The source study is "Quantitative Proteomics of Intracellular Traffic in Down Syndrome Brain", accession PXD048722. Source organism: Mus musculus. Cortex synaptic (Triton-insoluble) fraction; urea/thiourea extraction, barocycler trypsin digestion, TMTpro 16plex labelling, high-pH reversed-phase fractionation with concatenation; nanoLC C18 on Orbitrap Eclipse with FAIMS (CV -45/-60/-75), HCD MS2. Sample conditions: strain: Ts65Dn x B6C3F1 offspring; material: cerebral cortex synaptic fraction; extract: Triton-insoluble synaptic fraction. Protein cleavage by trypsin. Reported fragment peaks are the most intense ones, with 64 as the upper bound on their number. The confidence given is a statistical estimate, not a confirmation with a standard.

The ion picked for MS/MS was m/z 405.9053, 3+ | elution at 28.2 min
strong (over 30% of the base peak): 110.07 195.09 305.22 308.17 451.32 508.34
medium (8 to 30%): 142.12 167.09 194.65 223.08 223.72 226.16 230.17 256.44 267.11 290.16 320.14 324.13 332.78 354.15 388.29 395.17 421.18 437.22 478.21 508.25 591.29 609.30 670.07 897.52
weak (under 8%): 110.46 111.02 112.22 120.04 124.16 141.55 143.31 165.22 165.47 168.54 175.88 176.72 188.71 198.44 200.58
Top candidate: LGHEATVGK[TMTpro]
Match probability: 99%
Modified residues: a TMTpro tag on K9; Calculated monoisotopic mass: 1214.6944 Da; Share of listed intensity explained: 66%; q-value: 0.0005; Organism: Mus musculus; Observed mass: 1214.694 Da; Order not shown by the fragments: L1-H3
Fragment ions:
- y1, 451.32
- y1++, 226.16
- y2, 508.34
- b3, 308.17
- b4, 437.22
- b5, 508.25
- b6, 609.30
- b3-H2O, 290.16
- b6-H2O, 591.29
- GH-CO internal, 167.09
- GH internal, 195.09
- HE internal, 267.11
- GHE internal, 324.13
- GHEA internal, 395.17
- immonium H, 110.07
- cleaved tag, 305.22